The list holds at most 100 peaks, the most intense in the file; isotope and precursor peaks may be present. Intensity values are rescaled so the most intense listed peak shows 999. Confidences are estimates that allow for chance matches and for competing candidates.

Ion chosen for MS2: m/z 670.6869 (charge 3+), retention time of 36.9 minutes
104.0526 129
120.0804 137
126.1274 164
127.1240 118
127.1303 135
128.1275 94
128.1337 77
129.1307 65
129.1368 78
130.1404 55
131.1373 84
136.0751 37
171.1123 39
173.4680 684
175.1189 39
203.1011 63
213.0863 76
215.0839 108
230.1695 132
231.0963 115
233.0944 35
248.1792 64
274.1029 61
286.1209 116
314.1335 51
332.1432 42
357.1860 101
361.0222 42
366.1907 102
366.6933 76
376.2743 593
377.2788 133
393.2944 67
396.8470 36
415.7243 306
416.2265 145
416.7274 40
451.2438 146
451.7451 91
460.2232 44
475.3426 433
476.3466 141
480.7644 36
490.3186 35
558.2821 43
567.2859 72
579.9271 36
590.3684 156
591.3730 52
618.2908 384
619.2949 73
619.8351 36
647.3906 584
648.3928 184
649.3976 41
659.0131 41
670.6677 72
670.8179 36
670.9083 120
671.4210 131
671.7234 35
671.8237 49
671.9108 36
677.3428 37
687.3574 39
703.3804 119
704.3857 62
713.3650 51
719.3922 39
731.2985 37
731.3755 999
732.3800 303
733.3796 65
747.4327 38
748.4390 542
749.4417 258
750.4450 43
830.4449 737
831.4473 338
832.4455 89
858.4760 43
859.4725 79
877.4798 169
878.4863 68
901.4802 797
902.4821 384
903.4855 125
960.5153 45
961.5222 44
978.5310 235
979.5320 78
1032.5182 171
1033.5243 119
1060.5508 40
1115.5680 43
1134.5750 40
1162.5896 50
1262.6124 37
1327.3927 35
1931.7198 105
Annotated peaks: y1 +K(+229.16) 376.2743, y2 +V 475.3426, y3 +D 590.3684, y4 +G 647.3906, y5 +T 748.4390, y6 +E 877.4798, y7 +T 978.5310, b2 +(+229.16)-DD 460.2232, b4 +GT 618.2908, b5 +I 731.3755, b6 +V 830.4449, b7 +A 901.4802, b8 +M 1032.5182, b10 +TE 1262.6124, y6-H2O 859.4725, y7-H2O 960.5153, y7-H2O++ 480.7644, y9-H2O 1162.5896, b5-H2O 713.3650, a5 703.3804, int. VA 171.1123, int. TE-CO 203.1011, int. TE-H2O 213.0863, int. MT-H2O 215.0839, int. TE 231.0963, int. MT 233.0944, int. DGT 274.1029, int. TET-H2O 314.1335, int. TET 332.1432, imm M 104.0526, whole tag 230.1695, tag reporter 126.1274, tag reporter 127.1240, tag reporter 127.1303, tag reporter 128.1275, tag reporter 128.1337, tag reporter 129.1307, tag reporter 129.1368, tag reporter 130.1404, tag reporter 131.1373, y1 iso1 377.2788, y2 iso1 476.3466, y3 iso1 591.3730, b4 iso1 619.2949, y4 iso1 648.3928, y4 iso2 649.3976, a5 iso1 704.3857, b5 iso1 732.3800, b5 iso2 733.3796, y5 iso1 749.4417, y5 iso2 750.4450, b6 iso1 831.4473, b6 iso2 832.4455, y6 iso1 878.4863, b7 iso1 902.4821, b7 iso2 903.4855, y7-H2O iso1 961.5222, y7 iso1 979.5320, b8 iso1 1033.5243
Candidate: (+229.16)-DDGTIVAMTETGDVK(+229.16)
Confidence: high, 99%
Alternative assignments: none found
Modified residues: a TMT 6/10/11-plex tag on the N-terminus and a TMT 6/10/11-plex tag on K15 | Theoretical neutral mass: 2009.0393 Da | Error: -0.2 ppm | Share of listed intensity explained: 75% | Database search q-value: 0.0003 | Source protein: Putative woronin body protein (CTHT_0014000, G0S1L2) | Position in protein: 463-477

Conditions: Source organism: Thermochaetoides thermophila. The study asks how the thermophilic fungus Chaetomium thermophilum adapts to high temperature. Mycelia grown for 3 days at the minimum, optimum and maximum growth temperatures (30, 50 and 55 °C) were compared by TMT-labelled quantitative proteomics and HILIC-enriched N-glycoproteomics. Sample details: strain: CGMCC 3.17990; material: mycelium; medium: CCM medium; time: 3 days growth; temperature: 30, 50 and 55 °C mixed in one TMT set; fraction: 4. Proteins were proteolysed with trypsin. Which instrument and fragmentation? Q Exactive Plus and HCD.